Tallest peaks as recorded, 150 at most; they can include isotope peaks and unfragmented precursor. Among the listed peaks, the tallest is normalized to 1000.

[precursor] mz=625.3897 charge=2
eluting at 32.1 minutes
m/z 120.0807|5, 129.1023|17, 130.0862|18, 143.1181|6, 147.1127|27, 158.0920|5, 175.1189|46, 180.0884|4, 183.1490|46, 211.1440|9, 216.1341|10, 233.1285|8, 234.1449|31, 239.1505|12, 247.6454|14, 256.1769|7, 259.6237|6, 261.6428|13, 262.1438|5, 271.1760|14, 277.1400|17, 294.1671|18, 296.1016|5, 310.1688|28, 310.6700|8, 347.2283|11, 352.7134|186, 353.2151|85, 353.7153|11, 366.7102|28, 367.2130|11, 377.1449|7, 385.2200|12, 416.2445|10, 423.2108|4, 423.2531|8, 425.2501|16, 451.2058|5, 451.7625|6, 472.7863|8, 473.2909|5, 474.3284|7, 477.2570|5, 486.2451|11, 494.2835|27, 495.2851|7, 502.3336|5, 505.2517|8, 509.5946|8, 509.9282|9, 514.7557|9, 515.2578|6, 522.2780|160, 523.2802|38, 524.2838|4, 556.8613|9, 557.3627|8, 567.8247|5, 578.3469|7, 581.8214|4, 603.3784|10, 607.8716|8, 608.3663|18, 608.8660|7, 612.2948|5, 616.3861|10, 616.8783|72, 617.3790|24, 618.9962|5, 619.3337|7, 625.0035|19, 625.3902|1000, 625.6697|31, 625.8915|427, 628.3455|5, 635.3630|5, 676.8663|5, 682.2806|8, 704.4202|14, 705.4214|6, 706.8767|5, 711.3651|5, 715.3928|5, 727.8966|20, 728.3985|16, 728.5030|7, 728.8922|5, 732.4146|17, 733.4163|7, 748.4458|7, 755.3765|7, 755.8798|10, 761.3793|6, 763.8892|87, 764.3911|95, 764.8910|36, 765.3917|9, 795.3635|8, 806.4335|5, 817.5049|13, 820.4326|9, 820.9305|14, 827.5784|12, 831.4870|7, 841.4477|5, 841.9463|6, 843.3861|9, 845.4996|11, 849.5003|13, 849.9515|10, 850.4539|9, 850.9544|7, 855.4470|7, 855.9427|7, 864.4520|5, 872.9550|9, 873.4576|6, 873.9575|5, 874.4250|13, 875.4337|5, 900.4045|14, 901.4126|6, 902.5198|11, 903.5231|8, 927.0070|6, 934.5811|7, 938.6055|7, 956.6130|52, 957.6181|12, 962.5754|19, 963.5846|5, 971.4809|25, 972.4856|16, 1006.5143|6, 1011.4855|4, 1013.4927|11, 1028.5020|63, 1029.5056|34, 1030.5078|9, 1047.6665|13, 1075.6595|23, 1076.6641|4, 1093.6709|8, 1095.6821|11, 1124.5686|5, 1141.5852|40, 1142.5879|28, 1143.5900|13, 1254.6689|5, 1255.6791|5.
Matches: {"HREVLLTILR": 0.99}
Modifications: none
Elemental formula: C56H100N18O14
Monoisotopic mass: 1248.7666 Da
Precursor mass error: -1.4 ppm
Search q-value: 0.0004
Order not fixed by the main ion series: none
Annotated peaks: 175.1189 y1 | 502.3336 y4 | 728.5030 y6 | 827.5784 y7 | 956.6130 y8 | 556.8613 y9^2+ | 294.1671 b2 | 423.2108 b3 | 522.2780 b4 | 635.3630 b5 | 748.4458 b6 | 849.5003 b7 | 425.2501 b7^2+ | 962.5754 b8 | 1075.6595 b9 | 158.0920 y1-17 | 271.1760 y2-17 | 938.6055 y8-18 | 1095.6821 y9-17 | 277.1400 b2-17 | 505.2517 b4-17 | 831.4870 b7-18 | 416.2445 b7-18^2+ | 472.7863 b8-18^2+ | 494.2835 a4 | 934.5811 a8 | 1047.6665 a9 | 616.3861 parent-18^2+ | 616.8783 parent-17^2+ | 625.3902 parent^2+ | 385.2200 int. REV | 473.2909 b8-18^2+ isotope | 495.2851 a4 isotope | 523.2802 b4 isotope | 524.2838 b4 2nd isotope | 557.3627 y9^2+ isotope | 617.3790 parent-17^2+ isotope | 625.8915 parent^2+ isotope | 957.6181 y8 isotope | 963.5846 b8 isotope | 1076.6641 b9 isotope

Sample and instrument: Enzyme used for proteolysis: trypsin. Spectra from Orbitrap Fusion.